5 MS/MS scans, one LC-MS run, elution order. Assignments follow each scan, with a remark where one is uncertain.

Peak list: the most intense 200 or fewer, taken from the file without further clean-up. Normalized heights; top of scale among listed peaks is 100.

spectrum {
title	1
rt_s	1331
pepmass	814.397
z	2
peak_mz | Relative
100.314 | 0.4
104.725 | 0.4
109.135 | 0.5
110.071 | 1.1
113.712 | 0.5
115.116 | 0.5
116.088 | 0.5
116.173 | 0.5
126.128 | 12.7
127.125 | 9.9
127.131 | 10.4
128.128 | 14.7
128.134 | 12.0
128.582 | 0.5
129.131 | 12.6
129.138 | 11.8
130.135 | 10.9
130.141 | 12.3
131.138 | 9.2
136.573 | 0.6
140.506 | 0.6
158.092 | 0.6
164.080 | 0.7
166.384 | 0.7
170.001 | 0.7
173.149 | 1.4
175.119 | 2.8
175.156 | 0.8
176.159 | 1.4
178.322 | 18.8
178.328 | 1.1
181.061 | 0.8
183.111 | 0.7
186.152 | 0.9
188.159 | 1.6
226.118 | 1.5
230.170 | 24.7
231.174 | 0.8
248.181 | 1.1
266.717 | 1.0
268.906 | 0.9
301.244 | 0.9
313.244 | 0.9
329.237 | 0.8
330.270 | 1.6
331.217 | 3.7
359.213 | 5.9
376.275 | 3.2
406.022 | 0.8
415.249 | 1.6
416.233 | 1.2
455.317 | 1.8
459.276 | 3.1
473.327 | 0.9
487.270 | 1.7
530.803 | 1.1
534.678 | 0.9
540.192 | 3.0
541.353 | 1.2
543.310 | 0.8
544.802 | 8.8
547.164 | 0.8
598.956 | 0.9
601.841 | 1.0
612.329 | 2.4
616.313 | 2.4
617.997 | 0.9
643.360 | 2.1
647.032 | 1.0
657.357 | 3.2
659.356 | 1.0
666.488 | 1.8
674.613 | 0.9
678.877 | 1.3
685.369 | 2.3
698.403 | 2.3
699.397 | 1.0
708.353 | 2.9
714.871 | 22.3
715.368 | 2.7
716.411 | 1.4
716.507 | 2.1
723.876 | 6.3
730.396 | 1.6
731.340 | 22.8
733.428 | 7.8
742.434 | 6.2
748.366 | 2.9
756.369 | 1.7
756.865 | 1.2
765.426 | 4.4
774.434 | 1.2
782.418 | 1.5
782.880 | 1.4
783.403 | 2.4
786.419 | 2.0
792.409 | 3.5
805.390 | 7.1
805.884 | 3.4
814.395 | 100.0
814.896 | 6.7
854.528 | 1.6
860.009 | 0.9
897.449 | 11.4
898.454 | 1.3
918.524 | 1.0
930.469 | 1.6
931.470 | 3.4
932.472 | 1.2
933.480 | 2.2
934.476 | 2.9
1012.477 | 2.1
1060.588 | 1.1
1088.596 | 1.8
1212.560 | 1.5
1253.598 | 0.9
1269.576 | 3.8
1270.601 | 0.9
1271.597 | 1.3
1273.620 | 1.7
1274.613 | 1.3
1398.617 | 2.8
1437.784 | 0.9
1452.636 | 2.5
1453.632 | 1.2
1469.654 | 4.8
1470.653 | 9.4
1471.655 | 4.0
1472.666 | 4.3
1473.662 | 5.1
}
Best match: not identified
Precursor neutral mass: 1626.779 Da

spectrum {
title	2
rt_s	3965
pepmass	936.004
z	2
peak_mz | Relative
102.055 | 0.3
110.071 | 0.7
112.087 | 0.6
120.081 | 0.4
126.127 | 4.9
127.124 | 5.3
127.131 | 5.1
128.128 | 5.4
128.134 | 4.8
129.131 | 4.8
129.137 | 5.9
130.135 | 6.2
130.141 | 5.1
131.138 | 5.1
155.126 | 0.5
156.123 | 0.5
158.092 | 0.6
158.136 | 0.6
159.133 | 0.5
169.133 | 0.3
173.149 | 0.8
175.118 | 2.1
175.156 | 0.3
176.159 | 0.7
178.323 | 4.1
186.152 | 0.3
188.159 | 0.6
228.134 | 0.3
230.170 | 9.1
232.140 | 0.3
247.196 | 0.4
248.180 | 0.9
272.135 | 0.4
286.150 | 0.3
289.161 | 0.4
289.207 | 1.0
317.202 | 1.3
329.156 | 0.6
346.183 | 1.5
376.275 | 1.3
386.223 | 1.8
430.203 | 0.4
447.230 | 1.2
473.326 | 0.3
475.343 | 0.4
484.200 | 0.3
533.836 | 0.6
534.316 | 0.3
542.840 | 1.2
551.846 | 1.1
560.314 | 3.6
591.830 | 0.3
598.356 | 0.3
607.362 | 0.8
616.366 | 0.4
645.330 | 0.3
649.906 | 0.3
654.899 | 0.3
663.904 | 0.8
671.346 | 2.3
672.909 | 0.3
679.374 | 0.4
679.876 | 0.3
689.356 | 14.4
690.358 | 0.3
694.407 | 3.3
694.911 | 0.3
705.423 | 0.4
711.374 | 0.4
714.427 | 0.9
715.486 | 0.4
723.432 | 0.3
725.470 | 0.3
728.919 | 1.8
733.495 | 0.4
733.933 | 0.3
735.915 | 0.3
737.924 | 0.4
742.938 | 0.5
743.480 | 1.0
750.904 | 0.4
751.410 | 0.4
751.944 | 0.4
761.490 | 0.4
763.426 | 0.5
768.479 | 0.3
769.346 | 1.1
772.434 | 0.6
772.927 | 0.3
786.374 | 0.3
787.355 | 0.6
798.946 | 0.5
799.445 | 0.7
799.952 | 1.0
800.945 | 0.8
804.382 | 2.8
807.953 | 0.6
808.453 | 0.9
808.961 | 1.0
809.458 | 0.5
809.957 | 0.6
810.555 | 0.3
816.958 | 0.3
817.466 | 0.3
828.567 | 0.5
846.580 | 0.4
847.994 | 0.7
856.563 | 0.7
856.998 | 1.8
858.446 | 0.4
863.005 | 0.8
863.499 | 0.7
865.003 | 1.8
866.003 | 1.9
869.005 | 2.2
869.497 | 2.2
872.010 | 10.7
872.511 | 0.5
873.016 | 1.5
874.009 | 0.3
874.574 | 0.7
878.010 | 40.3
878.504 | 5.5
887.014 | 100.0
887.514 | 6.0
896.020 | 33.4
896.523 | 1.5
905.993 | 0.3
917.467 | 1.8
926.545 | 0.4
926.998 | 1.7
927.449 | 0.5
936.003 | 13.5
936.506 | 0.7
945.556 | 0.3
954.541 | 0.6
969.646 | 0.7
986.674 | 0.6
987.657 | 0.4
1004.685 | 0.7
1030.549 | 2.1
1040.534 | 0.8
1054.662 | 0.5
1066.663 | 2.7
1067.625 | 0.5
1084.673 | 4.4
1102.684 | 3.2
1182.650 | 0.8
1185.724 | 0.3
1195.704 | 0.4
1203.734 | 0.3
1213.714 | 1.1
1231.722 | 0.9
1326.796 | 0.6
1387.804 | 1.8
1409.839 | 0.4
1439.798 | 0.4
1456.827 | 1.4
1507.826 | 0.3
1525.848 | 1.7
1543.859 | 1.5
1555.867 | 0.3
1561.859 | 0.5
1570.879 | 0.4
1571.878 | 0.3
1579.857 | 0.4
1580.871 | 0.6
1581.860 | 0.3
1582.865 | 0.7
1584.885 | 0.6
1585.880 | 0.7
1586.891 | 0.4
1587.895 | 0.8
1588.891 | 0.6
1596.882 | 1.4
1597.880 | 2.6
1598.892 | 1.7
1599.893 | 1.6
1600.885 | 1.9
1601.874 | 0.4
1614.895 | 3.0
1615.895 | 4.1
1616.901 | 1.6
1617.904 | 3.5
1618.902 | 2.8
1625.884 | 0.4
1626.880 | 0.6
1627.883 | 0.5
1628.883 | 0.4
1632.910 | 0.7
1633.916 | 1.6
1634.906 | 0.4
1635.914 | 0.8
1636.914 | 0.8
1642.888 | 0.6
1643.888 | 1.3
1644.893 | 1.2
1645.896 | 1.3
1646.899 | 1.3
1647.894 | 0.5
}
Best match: (tmt)-SSLDGDIIRT(ph)QK(tmt) (confidence 60%); none of these (confidence 40%)
Precursor neutral mass: 1869.993 Da
Peak assignments:
mz,ion
112.087,imm R-NH3
126.127,reporter ion
127.124,reporter ion
127.131,reporter ion
128.128,reporter ion
128.134,reporter ion
129.131,reporter ion
129.137,reporter ion
130.135,reporter ion
130.141,reporter ion
131.138,reporter ion
230.170,tag ion
289.207,a1
317.202,b1
376.275,y1
386.223,b2-H2O
542.840,y7-H3PO4 2+
671.346,b5-H2O
689.356,b5
690.358,b5 isotope
728.919,y11-H3PO4 2+
786.374,b6-H2O
804.382,b6
887.014,prec-H3PO4 2+
887.514,prec-H3PO4 2+ isotope
917.467,b7
926.998,prec-H2O 2+
1030.549,b8
1456.827,y11-H3PO4

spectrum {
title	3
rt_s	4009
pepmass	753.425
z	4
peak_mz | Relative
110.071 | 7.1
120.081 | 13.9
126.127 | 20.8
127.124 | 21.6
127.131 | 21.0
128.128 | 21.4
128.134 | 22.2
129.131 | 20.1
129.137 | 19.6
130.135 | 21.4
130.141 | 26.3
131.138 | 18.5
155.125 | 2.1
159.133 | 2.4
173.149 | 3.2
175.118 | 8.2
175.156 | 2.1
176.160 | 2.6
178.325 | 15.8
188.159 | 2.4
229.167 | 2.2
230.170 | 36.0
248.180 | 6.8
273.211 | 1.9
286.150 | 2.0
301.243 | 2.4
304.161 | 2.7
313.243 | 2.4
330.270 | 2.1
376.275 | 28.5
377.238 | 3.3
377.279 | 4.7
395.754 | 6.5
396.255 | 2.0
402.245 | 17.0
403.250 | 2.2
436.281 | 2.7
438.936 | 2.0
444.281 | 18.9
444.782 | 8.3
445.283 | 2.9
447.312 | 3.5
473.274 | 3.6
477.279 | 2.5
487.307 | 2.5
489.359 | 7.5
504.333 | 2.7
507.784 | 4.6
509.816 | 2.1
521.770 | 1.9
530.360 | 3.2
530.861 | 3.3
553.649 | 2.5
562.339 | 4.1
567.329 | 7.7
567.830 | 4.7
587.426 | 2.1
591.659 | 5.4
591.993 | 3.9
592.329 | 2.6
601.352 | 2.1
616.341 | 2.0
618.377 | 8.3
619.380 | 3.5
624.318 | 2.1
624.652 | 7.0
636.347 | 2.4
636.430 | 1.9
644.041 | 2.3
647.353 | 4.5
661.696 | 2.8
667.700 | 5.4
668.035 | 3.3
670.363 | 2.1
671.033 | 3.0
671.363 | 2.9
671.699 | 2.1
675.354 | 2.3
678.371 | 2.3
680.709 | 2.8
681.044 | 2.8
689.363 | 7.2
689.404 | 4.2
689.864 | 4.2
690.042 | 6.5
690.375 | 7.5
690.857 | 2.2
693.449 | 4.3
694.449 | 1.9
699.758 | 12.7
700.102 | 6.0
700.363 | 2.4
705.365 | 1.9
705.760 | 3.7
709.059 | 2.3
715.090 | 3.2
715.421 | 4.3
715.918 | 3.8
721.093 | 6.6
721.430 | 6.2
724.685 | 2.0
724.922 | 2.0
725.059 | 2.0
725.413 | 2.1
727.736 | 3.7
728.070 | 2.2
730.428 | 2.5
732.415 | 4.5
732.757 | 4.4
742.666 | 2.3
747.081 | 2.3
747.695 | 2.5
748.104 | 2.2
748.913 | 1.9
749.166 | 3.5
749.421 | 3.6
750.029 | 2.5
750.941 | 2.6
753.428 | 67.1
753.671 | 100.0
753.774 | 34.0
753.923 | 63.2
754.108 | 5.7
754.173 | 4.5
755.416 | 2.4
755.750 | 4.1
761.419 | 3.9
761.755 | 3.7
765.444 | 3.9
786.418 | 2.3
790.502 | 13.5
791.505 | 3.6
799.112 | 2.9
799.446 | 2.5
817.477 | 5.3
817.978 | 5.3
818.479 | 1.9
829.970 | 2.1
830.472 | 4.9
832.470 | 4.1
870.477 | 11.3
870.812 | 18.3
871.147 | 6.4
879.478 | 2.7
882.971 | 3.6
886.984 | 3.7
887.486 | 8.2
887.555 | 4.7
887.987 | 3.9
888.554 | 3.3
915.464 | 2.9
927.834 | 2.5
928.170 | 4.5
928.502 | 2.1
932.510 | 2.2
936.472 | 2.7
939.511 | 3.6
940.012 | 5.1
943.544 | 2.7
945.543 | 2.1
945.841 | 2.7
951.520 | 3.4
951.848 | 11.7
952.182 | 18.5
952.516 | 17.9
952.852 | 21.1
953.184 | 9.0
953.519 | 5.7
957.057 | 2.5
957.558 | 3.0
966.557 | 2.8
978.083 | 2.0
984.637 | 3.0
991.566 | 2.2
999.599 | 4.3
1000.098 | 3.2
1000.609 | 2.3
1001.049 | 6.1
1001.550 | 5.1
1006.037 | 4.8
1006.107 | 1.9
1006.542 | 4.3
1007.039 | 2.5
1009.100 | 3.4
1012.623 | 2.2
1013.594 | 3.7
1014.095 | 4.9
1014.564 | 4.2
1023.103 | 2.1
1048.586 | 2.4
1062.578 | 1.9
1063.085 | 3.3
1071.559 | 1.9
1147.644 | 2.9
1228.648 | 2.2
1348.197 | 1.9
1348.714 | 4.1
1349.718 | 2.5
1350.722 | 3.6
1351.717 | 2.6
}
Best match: (tmt)-FHK(tmt)FDEDEK(tmt)GFITIVDVQR (confidence 75%); none of these (confidence 25%)
Precursor neutral mass: 3009.671 Da
Peak assignments:
mz,ion
110.071,imm H
120.081,imm F
126.127,reporter ion
127.124,reporter ion
127.131,reporter ion
128.128,reporter ion
128.134,reporter ion
129.131,reporter ion
129.137,reporter ion
130.135,reporter ion
130.141,reporter ion
131.138,reporter ion
175.118,y1
230.170,tag ion
286.150,y2-NH3
377.238,b1
402.245,y3
403.250,y3 isotope
436.281,b3 2+
509.816,b4 2+
567.329,b5 2+
567.830,b5 2+ isotope
616.341,y5
689.363,b7 2+
689.864,b7 2+ isotope
690.042,b11 3+
690.375,b11 3+ isotope
727.736,b12 3+
728.070,b12 3+ isotope
748.913,prec-H2O 4+
749.166,prec-NH3 4+
749.421,prec-NH3 4+ isotope
761.419,b13 3+
761.755,b13 3+ isotope
799.112,b14 3+
799.446,b14 3+ isotope
817.477,y12 2+
817.978,y12 2+ isotope
818.479,y12 2+ 2nd isotope
830.472,y7
870.477,b16 3+
870.812,b16 3+ isotope
871.147,b16 3+ 2nd isotope
932.510,b9 2+
939.511,y14 2+
940.012,y14 2+ isotope
1147.644,y10

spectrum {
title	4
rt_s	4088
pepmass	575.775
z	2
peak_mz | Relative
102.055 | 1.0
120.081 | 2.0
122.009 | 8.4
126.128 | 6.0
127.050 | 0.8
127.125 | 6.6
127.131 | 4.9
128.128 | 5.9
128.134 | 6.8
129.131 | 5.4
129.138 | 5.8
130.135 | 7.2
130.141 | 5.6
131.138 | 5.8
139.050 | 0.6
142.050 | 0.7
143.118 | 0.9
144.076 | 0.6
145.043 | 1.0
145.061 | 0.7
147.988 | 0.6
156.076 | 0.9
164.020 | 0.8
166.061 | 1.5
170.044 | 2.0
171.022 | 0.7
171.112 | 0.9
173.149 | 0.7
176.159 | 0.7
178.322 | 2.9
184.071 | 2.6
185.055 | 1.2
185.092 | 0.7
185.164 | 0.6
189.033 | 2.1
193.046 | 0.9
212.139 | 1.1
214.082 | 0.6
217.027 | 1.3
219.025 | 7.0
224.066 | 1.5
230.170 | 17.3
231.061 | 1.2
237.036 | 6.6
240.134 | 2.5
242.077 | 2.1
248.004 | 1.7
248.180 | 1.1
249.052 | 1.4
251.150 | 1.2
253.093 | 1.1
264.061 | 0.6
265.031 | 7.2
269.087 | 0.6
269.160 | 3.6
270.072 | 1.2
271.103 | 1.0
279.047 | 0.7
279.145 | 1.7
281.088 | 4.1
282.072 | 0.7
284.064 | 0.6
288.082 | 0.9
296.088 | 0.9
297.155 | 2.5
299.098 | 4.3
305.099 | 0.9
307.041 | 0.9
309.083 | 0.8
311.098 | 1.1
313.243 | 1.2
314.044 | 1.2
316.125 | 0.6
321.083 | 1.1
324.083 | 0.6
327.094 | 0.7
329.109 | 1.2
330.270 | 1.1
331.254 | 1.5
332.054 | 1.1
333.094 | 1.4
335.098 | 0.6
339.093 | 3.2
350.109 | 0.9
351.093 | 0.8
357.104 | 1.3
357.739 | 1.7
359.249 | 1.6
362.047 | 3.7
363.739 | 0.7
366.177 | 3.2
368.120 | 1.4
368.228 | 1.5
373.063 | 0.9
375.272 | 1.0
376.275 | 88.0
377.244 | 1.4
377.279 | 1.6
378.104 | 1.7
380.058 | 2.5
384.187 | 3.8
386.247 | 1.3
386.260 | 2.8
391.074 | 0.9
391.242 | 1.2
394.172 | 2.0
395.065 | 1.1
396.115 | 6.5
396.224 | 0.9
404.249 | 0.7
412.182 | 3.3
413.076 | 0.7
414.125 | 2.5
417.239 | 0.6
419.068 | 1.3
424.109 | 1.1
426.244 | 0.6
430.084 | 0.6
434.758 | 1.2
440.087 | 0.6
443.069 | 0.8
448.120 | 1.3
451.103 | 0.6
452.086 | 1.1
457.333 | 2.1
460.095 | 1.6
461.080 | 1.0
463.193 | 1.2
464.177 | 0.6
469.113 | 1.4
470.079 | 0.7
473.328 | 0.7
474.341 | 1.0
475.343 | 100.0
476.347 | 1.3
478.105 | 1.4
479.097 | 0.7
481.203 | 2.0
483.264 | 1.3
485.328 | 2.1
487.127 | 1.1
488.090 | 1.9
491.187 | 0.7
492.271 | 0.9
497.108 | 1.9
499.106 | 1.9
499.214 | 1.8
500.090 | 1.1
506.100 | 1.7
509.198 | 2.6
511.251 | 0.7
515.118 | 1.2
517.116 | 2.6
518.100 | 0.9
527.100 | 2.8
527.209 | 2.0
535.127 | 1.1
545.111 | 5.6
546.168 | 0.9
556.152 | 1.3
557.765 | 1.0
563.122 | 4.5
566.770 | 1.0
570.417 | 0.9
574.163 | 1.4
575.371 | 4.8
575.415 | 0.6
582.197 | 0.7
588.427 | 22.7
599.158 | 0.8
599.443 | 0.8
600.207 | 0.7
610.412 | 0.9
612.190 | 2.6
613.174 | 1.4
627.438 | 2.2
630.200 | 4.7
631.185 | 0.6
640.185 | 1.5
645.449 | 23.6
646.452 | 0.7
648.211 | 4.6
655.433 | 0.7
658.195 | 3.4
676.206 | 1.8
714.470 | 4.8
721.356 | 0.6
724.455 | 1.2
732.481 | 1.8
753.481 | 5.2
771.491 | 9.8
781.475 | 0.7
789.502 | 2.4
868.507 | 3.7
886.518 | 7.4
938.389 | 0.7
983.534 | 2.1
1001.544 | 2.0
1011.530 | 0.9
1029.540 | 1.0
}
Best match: unassigned
Precursor neutral mass: 1149.535 Da

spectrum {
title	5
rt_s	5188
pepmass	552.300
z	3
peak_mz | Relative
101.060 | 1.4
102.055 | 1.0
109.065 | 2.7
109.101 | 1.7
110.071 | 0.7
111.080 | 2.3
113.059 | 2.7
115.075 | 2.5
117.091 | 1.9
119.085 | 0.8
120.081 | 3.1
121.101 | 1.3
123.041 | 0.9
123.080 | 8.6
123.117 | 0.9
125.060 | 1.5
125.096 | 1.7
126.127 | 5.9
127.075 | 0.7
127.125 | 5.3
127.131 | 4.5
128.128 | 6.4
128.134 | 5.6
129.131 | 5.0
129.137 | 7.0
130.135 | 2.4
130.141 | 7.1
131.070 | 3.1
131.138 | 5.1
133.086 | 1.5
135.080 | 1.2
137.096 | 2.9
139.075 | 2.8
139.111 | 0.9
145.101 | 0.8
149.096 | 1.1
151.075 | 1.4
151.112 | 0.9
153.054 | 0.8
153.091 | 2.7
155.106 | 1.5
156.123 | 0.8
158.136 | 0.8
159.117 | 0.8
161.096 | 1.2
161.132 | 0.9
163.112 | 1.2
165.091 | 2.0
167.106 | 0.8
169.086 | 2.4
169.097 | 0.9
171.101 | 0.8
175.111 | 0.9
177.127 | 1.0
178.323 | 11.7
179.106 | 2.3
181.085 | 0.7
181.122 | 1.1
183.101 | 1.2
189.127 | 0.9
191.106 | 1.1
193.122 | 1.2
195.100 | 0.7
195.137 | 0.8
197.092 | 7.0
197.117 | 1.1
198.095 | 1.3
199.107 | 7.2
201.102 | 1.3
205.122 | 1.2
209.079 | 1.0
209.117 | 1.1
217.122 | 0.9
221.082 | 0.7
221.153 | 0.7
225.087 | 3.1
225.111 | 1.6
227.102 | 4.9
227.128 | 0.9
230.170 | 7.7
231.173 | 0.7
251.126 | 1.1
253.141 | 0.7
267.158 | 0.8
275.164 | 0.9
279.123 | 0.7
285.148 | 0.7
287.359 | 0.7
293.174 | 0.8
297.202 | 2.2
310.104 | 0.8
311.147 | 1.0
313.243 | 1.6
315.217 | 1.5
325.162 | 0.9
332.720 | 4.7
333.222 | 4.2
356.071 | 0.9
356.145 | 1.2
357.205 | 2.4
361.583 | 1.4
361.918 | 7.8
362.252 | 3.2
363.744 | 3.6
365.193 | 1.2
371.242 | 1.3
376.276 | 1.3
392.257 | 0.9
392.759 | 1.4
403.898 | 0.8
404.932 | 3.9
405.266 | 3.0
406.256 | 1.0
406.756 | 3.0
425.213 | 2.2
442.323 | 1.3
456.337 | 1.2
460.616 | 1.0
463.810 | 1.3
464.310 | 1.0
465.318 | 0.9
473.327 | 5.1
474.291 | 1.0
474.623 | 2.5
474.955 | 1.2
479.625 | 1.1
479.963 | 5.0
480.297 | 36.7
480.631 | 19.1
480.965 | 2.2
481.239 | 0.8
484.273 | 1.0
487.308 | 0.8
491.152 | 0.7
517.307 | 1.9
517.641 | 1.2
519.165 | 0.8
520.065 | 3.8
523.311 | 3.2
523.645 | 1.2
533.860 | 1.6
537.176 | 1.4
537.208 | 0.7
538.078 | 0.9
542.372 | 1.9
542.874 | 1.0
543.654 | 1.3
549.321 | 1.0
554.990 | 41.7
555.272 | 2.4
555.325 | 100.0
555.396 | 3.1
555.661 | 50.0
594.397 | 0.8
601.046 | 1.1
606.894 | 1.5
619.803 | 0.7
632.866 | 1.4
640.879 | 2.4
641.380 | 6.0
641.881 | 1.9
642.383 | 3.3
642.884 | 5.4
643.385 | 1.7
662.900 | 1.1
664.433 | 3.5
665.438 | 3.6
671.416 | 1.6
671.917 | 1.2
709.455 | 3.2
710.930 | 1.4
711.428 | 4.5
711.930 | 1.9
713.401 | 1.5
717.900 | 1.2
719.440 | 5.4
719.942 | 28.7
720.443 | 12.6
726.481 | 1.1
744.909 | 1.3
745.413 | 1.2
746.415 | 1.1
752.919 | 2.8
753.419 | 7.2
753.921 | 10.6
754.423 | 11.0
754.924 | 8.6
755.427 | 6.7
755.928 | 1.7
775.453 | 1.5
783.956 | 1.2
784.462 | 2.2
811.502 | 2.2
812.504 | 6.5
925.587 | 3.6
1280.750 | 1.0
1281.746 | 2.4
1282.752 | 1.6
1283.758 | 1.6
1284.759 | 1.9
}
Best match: unassigned
Precursor neutral mass: 1653.878 Da

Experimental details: In terms of species, the sample is from Mus musculus. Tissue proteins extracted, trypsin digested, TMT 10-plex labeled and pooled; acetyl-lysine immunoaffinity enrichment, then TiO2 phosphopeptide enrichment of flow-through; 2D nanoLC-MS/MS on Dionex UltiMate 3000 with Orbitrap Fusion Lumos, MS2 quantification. Experimental condition: strain: C57BL/6J; material: quadriceps muscle; extract: TiO2 phosphopeptide enrichment (acetyl-lysine flow-through); sex: female; mixed groups: young, aged, aged + Corylin, pooled reference. The proteins were cleaved with trypsin. The instrument was Orbitrap Fusion Lumos.